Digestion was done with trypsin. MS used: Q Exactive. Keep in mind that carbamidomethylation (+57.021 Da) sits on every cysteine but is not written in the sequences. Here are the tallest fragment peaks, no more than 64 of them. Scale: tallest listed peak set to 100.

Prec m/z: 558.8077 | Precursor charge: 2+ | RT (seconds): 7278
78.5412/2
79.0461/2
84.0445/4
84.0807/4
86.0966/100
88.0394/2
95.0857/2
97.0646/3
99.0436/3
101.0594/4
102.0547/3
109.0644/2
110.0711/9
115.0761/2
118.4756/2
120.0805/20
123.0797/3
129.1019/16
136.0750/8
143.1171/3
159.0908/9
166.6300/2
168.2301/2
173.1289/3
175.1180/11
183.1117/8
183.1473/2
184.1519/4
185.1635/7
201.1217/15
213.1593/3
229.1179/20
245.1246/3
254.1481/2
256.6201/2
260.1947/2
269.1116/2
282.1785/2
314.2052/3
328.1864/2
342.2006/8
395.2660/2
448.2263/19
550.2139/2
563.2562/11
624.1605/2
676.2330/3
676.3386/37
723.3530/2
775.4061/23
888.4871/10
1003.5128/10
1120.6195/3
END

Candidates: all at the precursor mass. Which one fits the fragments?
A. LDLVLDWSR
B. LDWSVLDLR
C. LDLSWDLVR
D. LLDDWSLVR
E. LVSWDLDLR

Option A, LDLVLDWSR. b and y ion matches: 9 for A, 4 for B, 6 for C, 4 for D and 3 for E.

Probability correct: 99%
Marked peaks: {"L/I immonium": 86.0966, "y5": 676.3386, "y6": 775.4061, "b2": 229.1179, "y3": 448.2263, "a2": 201.1217, "y4": 563.2562, "y1": 175.1180, "y8": 1003.5128, "y7": 888.4871, "W immonium": 159.0908, "b3": 342.2006, "internal LV-CO": 185.1635, "internal LV": 213.1593, "y2-NH3": 245.1246, "a3": 314.2052, "internal DLV": 328.1864, "D immonium": 88.0394}